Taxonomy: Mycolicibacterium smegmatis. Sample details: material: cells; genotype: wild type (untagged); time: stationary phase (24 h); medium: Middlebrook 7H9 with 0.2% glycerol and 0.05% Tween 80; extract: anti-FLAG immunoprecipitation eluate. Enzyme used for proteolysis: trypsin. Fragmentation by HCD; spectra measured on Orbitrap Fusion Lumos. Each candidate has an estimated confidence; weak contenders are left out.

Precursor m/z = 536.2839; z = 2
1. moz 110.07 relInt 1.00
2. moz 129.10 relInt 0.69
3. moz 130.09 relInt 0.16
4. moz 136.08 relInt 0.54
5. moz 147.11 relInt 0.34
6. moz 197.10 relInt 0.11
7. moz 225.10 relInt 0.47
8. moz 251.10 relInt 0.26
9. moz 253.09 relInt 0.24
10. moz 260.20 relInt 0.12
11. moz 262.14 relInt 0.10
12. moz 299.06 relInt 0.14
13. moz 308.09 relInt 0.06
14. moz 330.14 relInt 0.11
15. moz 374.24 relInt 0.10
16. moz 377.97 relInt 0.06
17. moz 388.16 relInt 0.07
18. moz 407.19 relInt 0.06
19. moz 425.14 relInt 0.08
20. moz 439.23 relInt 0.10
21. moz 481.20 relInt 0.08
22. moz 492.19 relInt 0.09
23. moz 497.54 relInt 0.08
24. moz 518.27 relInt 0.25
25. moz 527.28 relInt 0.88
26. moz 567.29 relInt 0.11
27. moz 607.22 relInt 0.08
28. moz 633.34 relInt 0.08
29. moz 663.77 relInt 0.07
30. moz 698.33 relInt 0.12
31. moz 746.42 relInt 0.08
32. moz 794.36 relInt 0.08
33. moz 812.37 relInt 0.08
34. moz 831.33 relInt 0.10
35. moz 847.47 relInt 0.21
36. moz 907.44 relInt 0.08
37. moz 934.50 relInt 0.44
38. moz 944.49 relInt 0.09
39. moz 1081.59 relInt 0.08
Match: HSTIQMNLK
Probability correct: 99%
Chemical formula: C45H78N14O14S; Intensity explained: 67%; From protein: Propane 2-monooxygenase, hydroxylase component large subunit (mimA, A0QTU8); Observed mass: 1070.553 Da; Order taken from the database: none
Peaks accounted for:
1. moz 110.07 relInt 1.00 id imm H
2. moz 129.10 relInt 0.69 id y1-H2O
3. moz 130.09 relInt 0.16 id y1-NH3
4. moz 136.08 relInt 0.54 id unassigned
5. moz 147.11 relInt 0.34 id y1
6. moz 197.10 relInt 0.11 id a2
7. moz 225.10 relInt 0.47 id b2
8. moz 251.10 relInt 0.26 id unassigned
9. moz 253.09 relInt 0.24 id unassigned
10. moz 260.20 relInt 0.12 id y2
11. moz 262.14 relInt 0.10 id unassigned
12. moz 299.06 relInt 0.14 id unassigned
13. moz 308.09 relInt 0.06 id unassigned
14. moz 330.14 relInt 0.11 id unassigned
15. moz 374.24 relInt 0.10 id y3
16. moz 377.97 relInt 0.06 id unassigned
17. moz 388.16 relInt 0.07 id unassigned
18. moz 407.19 relInt 0.06 id unassigned
19. moz 425.14 relInt 0.08 id unassigned
20. moz 439.23 relInt 0.10 id b4
21. moz 481.20 relInt 0.08 id unassigned
22. moz 492.19 relInt 0.09 id unassigned
23. moz 497.54 relInt 0.08 id unassigned
24. moz 518.27 relInt 0.25 id unassigned
25. moz 527.28 relInt 0.88 id p-H2O^2
26. moz 567.29 relInt 0.11 id b5
27. moz 607.22 relInt 0.08 id unassigned
28. moz 633.34 relInt 0.08 id y5
29. moz 663.77 relInt 0.07 id unassigned
30. moz 698.33 relInt 0.12 id b6
31. moz 746.42 relInt 0.08 id y6
32. moz 794.36 relInt 0.08 id b7-H2O
33. moz 812.37 relInt 0.08 id b7
34. moz 831.33 relInt 0.10 id unassigned
35. moz 847.47 relInt 0.21 id y7
36. moz 907.44 relInt 0.08 id b8-H2O
37. moz 934.50 relInt 0.44 id y8
38. moz 944.49 relInt 0.09 id unassigned
39. moz 1081.59 relInt 0.08 id unassigned